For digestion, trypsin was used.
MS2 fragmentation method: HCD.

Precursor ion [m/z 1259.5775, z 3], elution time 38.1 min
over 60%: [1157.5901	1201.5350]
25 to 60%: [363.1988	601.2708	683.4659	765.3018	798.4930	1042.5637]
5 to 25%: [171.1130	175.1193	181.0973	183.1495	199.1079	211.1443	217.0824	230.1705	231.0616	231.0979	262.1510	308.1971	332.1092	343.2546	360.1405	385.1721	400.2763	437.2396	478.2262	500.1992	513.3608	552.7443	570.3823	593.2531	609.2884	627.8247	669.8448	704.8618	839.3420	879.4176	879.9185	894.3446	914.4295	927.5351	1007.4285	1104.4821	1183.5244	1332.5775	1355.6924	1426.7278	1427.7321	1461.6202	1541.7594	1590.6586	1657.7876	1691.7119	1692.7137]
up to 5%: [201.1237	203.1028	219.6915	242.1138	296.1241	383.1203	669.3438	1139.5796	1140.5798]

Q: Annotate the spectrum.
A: y1 +R (175.1193), y2 +S (262.1510), y3 +T (363.1988), y4 +D (478.2262), y5 +D (593.2531), y7 +GD (765.3018), y8 +E (894.3446), y9 +L (1007.4285), y10 +P (1104.4821), y10^2 (552.7443), y11 +P (1201.5350), y11^2 (601.2708), y12 +M (1332.5775), y13 +E (1461.6202), y14 +E (1590.6586), y15 +T (1691.7119), b1 +(tmt)-L (343.2546), b2 +G (400.2763), b3 +L (513.3608), b4 +G (570.3823), b5 +I (683.4659), b6 +D (798.4930), b7 +E (927.5351), b8 +D (1042.5637), b9 +D (1157.5901), b11 +PT (1355.6924), b12 +A (1426.7278), b13 +D (1541.7594), y11-H2O (1183.5244), b9-H2O (1139.5796), int GL (171.1130), int PT-H2O (181.0973), int PL-CO (183.1495), int PT (199.1079), int VT (201.1237), int TE-CO (203.1028), int PL (211.1443), int DT (217.0824), int DD (231.0616), int TE (231.0979), int PPL (308.1971), int DDT (332.1092), int TEE (360.1405), int DPTA (385.1721), int PPLE (437.2396), int PTADD (500.1992), int PPLEGD (609.2884), intact tag (230.1705), b9-H2O M+1 (1140.5798), b12 M+1 (1427.7321), y15 M+1 (1692.7137)

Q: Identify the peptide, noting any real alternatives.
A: (tmt)-LGLGIDEDDPTADDTSAAVTEEMPPLEGDDDTSR
Confidence: confident, 99%

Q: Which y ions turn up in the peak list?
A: y1, y2, y3, y4, y5, y7, y8, y9, y10, y11, y12, y13, y14 and y15.

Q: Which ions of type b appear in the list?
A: b1, b2, b3, b4, b5, b6, b7, b8, b9, b11, b12 and b13.

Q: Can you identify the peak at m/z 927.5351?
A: Peak m/z 927.5351 -> b7: the first 7 residues (LGLGIDE), charge 1+.

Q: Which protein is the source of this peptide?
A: Heat shock protein HSP 90-alpha (HSP90AA1, P07900), residues 694 to 727.